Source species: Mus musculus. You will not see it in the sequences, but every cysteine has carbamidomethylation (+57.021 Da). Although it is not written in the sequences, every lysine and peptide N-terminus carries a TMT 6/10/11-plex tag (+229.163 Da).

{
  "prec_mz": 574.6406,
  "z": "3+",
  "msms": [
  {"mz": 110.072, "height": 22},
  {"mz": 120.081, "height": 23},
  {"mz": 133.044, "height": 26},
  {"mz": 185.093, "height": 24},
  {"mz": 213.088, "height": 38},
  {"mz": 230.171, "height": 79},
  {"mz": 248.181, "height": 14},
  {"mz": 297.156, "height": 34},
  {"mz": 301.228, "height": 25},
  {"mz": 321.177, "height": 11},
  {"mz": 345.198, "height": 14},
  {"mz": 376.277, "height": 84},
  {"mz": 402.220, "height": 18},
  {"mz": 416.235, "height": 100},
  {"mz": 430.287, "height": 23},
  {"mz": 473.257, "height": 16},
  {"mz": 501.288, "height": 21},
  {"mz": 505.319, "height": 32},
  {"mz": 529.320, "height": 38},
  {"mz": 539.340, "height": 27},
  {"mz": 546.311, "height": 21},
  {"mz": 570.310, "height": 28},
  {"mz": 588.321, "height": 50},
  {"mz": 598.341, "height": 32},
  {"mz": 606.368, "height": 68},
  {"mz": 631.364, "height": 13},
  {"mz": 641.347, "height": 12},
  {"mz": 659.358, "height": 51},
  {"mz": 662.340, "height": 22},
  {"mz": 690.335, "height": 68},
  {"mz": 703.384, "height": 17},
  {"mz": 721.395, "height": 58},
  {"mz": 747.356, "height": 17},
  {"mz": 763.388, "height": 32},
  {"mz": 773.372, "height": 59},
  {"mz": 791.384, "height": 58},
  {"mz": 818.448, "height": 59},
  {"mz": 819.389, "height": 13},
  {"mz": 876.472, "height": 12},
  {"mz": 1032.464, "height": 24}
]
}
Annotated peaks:
376.277  y_1 +K
721.395  y_4 +EES
818.448  y_5 +P
662.340  b_4
703.384  y_4-H2O
773.372  b_5-NH3
230.171  tag ion
Assignment: SQ[Deamidated]ESQLPEESK with an M+1 precursor
Certainty: 80%
Not ruled out: SQESQ[Deamidated]LPEESK with an M+1 precursor (confidence 5%)
Protein: Ubiquitin carboxyl-terminal hydrolase BAP1 (Bap1, Q99PU7) | Location: 276-286 | Species: Mus musculus